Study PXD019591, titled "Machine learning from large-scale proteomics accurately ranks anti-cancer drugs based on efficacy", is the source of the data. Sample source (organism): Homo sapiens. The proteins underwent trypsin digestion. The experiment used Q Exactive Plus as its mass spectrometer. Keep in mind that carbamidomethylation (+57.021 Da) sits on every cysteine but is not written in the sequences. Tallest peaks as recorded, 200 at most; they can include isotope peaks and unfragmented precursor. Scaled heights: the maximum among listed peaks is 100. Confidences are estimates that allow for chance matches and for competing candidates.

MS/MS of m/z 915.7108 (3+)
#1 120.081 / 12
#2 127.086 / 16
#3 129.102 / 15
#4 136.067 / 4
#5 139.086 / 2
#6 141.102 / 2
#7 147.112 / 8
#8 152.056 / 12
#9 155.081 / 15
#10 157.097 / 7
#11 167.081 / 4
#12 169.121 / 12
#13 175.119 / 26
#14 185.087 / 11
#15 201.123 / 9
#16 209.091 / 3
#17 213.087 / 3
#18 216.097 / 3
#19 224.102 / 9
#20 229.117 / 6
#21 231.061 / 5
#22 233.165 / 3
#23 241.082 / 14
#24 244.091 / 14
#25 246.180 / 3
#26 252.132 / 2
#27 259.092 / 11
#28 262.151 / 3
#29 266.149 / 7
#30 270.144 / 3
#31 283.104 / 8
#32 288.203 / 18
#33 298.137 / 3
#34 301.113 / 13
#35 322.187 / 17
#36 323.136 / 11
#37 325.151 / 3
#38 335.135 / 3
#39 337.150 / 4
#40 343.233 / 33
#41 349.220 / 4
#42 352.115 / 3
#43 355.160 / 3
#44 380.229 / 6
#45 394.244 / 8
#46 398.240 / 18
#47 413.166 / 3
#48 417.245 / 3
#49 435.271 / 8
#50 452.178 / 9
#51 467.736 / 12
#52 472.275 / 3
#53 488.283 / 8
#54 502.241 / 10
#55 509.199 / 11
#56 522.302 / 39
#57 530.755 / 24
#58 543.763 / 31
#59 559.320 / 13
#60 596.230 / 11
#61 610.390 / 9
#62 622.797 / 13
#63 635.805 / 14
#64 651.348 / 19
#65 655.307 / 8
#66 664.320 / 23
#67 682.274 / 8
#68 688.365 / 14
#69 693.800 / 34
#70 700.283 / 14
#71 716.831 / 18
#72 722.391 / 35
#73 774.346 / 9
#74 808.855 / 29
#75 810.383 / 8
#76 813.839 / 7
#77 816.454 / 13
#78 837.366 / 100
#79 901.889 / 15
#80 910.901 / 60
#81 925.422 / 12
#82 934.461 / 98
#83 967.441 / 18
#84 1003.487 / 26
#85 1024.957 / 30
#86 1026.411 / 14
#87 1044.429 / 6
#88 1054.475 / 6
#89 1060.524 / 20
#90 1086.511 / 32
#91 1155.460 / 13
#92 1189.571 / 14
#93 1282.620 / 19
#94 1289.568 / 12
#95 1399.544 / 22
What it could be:
1) QPNEGSSSQEEEGPSTS[Phospho]PDAESLFR | high
Molecular formula: C108H166N31O51P
Calculated mass: 2744.1087 Da
Error: +0.7 ppm
Backbone bonds with an ion: 10 of 24
From protein: Melanoma-associated antigen 4 (MAGEA4, P43358)
Protein's organism: Homo sapiens
Measured neutral mass: 2744.111 Da
Order taken from the database: Q1-S7, S8-E10, E11-G13, P14-S17, P18-D19
Interpreted peaks:
y8: 934.461
y4: 522.302
y6: 722.391
y12++: 693.800
y1: 175.119
y9-H3PO4: 1003.487
y5: 651.348
y2: 322.187
b7: 700.283
b10-H2O: 1026.411
b11-H2O: 1155.460
int NEG: 301.113
imm. F: 120.081
y8++: 467.736
b3-NH3: 323.136
b5-NH3: 509.199
b6-NH3: 596.230
y9-H3PO4++: 502.241
b4-NH3: 452.178
y3: 435.271
b7-H2O: 682.274
int NEG-H2O: 283.104
b10: 1044.429
int EEGP: 413.166
b2-NH3: 209.091